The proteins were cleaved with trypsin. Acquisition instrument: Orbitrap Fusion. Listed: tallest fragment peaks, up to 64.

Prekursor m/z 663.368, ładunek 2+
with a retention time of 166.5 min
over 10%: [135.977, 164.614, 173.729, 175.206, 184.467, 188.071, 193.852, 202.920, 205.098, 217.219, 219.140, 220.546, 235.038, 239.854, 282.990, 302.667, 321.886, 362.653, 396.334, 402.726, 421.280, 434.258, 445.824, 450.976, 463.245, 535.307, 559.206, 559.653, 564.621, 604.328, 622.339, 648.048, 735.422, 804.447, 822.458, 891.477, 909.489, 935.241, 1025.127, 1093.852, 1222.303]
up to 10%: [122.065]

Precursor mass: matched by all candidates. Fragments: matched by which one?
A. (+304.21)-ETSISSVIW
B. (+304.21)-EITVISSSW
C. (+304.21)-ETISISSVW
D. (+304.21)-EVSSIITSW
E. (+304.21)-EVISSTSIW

Option A. b and y ions that find a matching peak: 7 for A, 2 for B, 4 for C, 2 for D and 2 for E.

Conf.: 99%
Labelled peaks: b3 = 622.34, b6-H2O = 891.48, b3-H2O = 604.33, y1 = 205.10, b6 = 909.49, b5-H2O = 804.45, b5 = 822.46, b4 = 735.42, b2 = 535.31, b1 = 434.26